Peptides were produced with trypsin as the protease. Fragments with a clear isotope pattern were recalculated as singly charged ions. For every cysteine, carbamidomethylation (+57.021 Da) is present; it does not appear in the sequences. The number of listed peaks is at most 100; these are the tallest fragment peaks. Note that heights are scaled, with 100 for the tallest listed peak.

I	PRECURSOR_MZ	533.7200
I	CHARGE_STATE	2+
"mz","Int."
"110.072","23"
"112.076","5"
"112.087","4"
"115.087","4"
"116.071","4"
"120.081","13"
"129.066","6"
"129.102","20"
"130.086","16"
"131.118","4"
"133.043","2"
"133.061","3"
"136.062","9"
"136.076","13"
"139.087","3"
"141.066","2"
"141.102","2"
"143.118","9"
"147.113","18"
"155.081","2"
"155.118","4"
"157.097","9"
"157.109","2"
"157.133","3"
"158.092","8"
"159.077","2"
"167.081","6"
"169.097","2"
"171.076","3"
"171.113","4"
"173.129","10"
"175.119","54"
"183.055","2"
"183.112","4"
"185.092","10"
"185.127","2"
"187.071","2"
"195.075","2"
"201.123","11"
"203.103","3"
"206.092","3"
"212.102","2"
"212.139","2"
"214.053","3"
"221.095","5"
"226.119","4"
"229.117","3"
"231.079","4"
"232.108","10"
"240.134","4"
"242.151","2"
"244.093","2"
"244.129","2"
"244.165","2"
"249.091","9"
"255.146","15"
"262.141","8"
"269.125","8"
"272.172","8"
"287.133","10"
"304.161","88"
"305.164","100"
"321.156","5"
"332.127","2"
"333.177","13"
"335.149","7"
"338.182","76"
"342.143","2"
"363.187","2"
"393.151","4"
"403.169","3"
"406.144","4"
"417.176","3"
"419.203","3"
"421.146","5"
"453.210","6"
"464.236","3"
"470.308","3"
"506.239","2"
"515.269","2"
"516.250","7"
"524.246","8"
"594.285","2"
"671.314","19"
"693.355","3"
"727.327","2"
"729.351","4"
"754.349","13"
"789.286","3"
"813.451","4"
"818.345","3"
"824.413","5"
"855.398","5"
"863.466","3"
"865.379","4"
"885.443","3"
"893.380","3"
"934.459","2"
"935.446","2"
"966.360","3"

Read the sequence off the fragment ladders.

The precursor appears at m/z 533.7200 with charge 2+; its neutral mass is 1065.425 Da.

y fragments, read from the C-terminus, starting with one water and one proton (19.018):
y1 175.119: +156.101 = R
y2 338.182: +163.063 = Y
y3 453.210: +115.028 = D
y4 524.246: +71.036 = A
y5 671.314: +147.068 = F
y6 818.345: +147.031 = M(+15.99)
Subtract the last y ion from the whole peptide (MH+): 248.09 = tentatively M(+15.99) + T, order unknown

Reading, N- to C-terminus: [248.09]M(ox)FADYR (unresolved stretches are given as masses).

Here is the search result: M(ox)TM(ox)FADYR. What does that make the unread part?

248.09 = M(ox)T (calculated 248.083)
Its calculated mass is 1065.426 Da, and the precursor gives 1065.425.

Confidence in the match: 0.99
Annotated peaks:
mz,ion
112.09,R-17 immonium
120.08,F immonium
136.08,Y immonium
157.11,y1-18
158.09,y1-17
175.12,y1
185.09,b2-64
221.10,a2
231.08,b2-18
249.09,b2
321.16,y2-17
332.13,b3-64
338.18,y2
453.21,y3
506.24,y4-18
524.25,y4
671.31,y5
754.35,y6-64
818.35,y6
855.40,y7-64